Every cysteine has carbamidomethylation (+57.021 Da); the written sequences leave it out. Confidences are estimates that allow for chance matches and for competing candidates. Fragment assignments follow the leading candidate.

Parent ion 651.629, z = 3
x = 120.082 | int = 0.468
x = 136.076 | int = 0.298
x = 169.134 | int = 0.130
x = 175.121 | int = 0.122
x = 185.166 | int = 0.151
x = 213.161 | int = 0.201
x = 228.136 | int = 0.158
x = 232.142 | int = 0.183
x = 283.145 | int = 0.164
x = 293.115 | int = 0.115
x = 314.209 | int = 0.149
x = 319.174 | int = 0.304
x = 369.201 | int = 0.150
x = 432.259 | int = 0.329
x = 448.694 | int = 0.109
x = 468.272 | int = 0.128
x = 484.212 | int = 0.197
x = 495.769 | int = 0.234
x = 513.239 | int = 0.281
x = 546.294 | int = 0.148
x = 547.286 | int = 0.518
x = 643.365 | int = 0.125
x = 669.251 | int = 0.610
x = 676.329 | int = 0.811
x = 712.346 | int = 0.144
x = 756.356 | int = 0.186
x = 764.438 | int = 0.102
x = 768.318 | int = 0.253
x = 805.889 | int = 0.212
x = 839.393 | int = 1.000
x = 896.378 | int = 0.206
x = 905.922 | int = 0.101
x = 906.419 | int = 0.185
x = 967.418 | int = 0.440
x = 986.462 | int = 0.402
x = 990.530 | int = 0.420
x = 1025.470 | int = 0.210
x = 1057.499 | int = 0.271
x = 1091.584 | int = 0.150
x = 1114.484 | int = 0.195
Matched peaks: y1 +R = 175.121, y2 +G = 232.142, y3 +S = 319.174, y4 +L = 432.259, y5 +D = 547.286, y6 +E = 676.329, y7 +Y = 839.393, y8 +F = 986.462, y9 +A = 1057.499, b6 = 669.251, b7 +V = 768.318, b8 +Q = 896.378, b8++ = 448.694, b9 +A = 967.418, b9++ = 484.212, b10 +F = 1114.484, internal VQ = 228.136, internal YE = 293.115, imm(F) = 120.082, imm(Y) = 136.076
Candidate: THDEGEVQAFYEDLSGR, firm, 99%
Modified residues: none
Calculated mass: 1951.8548 Da
Bond coverage: 11 of 16
From protein: Protein Aster-B (GRAMD1B, Q3KR37)
Position in protein: 358-374
Order not fixed by the main ion series: T1-E6

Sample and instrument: Species: Homo sapiens. Peptide fragmentation: HCD.